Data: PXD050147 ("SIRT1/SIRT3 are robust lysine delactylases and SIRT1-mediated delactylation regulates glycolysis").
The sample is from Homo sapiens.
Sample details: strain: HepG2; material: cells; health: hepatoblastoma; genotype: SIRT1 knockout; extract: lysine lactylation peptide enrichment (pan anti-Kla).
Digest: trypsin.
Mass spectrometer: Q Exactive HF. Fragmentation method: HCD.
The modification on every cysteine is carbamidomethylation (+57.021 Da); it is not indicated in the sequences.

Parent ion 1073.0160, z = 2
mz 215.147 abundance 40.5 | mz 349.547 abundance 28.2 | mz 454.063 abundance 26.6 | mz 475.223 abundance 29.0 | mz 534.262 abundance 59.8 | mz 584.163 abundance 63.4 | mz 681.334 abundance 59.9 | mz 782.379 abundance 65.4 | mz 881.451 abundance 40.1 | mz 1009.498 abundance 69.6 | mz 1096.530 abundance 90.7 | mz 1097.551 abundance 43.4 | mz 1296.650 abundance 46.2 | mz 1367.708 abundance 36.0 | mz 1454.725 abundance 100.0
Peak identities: 534.26 y5, 681.33 y6 +F, 782.38 y7 +T, 881.45 y8 +V, 1009.50 y10 +GA, 1096.53 y11 +S, 1296.65 y12 +K[Lactyl], 1367.71 y13 +A, 1454.73 y14 +S
Ranked matches:
  STNSSDVSAK[Lactyl]SGAVTFSSQGR - 40%
  something unlisted - 60%